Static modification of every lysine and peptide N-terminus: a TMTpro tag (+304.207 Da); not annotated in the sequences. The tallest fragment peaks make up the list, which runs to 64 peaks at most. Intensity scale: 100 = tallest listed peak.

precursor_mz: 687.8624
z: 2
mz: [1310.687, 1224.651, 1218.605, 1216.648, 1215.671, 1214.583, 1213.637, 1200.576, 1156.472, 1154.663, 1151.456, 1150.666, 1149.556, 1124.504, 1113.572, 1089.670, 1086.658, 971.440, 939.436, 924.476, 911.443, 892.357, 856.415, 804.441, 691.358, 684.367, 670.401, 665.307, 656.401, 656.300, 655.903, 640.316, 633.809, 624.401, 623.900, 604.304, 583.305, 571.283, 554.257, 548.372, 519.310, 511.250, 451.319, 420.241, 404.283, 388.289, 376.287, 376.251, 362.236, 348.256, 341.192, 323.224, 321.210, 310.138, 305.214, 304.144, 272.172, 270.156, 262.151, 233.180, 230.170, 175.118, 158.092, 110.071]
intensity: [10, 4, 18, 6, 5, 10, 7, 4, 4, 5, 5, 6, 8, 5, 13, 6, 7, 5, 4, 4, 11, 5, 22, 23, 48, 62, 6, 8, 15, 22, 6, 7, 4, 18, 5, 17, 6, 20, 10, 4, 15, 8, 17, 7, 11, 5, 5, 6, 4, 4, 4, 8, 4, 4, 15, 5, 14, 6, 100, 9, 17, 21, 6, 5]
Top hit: VDGDLPPDSR
Probability correct: 99%
Close rivals: none close
Elemental formula: C52[13C]7H96N14[15N]2O21 | Theoretical neutral mass: 1373.7111 Da | Error: -0.7 ppm | Share of listed intensity explained: 50% | Backbone bonds with an ion: 6 of 9 | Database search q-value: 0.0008 | Organism: Mus musculus | Precursor neutral mass: 1373.710 Da | Order not shown by the fragments: G3-D4, P6-D8
What each peak is: 262.151 (y(2)), 684.367 (y(6)), 691.358 (b(4)), 804.441 (b(5)), 856.415 (y(8)), 175.118 (y(1)), 571.283 (y(5)), 305.214 (intact tag), 519.310 (b(2)), 1113.572 (b(8)), 404.283 (b(1)), 554.257 (y(5)-NH3), 158.092 (y(1)-NH3), 971.440 (y(9)), 376.287 (a(1)), 310.138 (internal-PPD)

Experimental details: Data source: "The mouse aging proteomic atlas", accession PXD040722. The specimen is from Mus musculus. The protease used was trypsin. The instrument used was Orbitrap Fusion Lumos.